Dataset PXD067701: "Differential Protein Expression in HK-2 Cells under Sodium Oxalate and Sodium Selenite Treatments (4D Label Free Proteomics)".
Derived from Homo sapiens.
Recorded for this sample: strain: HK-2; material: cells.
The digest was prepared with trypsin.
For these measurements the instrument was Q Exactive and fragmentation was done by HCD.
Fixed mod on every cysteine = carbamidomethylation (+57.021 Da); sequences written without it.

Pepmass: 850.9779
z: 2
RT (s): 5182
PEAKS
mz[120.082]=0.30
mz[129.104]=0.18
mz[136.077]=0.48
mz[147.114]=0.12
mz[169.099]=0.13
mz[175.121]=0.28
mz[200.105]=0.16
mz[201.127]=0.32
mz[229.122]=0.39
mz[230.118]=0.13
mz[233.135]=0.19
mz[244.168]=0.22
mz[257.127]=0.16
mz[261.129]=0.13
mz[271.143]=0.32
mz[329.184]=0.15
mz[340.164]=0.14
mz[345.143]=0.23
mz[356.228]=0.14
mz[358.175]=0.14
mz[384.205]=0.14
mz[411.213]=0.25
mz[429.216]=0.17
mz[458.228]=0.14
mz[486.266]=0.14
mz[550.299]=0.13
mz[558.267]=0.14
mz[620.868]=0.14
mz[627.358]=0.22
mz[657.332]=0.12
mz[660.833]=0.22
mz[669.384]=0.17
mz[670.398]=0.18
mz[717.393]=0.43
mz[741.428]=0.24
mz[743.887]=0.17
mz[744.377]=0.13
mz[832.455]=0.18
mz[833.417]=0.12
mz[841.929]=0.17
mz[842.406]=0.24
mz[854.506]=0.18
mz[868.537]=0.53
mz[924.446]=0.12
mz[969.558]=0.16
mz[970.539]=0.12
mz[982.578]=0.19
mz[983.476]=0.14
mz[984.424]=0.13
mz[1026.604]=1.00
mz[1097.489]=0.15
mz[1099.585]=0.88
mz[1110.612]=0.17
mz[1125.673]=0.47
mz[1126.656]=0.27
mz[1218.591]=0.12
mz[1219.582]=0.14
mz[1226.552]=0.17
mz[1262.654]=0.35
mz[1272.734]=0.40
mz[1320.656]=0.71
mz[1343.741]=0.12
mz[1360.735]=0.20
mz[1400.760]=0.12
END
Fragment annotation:
mz,ion
1026.604,y10
868.537,y8
1125.673,y11
1272.734,y12
120.082,Imm-F
175.121,y1
429.216,b6
200.105,b3
969.558,y9
340.164,b5-H2O
358.175,b5
558.267,b7-H2O
833.417,b10
657.332,b8-H2O
Suggested sequence: AGATGAFVGTPAEVALIR
Est. probability: 0.90
Elemental formula: C76H125N21O23; Calculated mass: 1699.9257 Da; Precursor mass error: +9.1 ppm; Intensity explained: 28%; Cleavages seen: 8 of 17; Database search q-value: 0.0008; Taxon: Homo sapiens; Measured neutral mass: 1699.941 Da; Termini: one end was not made by the enzyme; Order not fixed by the main ion series: A1-A3, T4-G5, P11-I17